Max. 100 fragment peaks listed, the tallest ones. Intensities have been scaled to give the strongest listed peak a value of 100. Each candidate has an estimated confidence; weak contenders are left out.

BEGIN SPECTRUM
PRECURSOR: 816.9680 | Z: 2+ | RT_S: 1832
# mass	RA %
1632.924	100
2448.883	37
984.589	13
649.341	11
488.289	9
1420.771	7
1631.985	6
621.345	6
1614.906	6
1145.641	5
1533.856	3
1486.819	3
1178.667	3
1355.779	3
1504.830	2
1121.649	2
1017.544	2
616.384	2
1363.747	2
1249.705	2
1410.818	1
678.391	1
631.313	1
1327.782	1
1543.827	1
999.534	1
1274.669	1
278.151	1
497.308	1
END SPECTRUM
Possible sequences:
1. VLGNAGHPASLKPIMK: 99%
Elemental formula: C73H125N21O19S; Calculated mass: 1631.9181 Da; Precursor error: +2.0 ppm; Intensity explained: 76%; Bond coverage: 11 of 15; Neutral mass: 1631.921 Da
Annotation:
278.151  y2
488.289  y4
497.308  int PASLK
616.384  y5
621.345  a7
649.341  b7
678.391  b14^2+
984.589  y9
999.534  b11-H2O
1017.544  b11
1121.649  y10
1145.641  b12
1178.667  y11
1249.705  y12
1327.782  a14
1355.779  b14
1363.747  y13
1420.771  y14
1486.819  b15
1533.856  y15
1632.924  precursor

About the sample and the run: For digestion, trypsin was used. The data come from timsTOF Pro.